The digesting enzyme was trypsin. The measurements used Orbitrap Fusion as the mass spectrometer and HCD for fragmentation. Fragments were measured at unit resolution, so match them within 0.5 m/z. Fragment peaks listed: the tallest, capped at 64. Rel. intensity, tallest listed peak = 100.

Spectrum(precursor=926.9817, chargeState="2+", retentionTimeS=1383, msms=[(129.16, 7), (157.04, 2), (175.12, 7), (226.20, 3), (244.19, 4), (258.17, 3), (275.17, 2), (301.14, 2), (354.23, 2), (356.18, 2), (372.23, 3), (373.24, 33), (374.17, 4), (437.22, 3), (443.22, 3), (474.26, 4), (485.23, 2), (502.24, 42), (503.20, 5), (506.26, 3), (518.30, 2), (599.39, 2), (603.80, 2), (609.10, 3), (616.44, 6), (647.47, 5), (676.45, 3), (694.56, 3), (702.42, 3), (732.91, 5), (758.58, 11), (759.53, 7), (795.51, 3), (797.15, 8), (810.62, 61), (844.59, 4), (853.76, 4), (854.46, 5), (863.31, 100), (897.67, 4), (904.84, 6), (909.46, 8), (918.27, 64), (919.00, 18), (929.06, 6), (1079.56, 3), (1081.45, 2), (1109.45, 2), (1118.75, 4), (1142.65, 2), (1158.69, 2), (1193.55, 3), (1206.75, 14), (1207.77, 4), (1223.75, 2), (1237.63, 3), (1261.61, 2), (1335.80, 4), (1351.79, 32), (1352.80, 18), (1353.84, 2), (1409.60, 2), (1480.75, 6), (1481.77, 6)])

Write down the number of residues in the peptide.
Its length is 16 residues.

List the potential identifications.
RTDEPPPRPLPFTDSK [0.99]

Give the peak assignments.
  918.27 prec-H2O 2+
  810.62 b14 2+
  502.24 b4
  373.24 b3
  1351.79 y12
  1352.80 y12 isotope
  1481.77 y13 isotope
  1480.75 y13
  503.20 b4 isotope
  474.26 a4
  374.17 b3 isotope
  1237.63 y11-NH3
  258.17 b2
  356.18 b3-NH3
  485.23 b4-NH3
  599.39 b5
  1142.65 b10-NH3

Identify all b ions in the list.
b2, b3, b4, b5 and b14.

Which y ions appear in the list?
y12 and y13.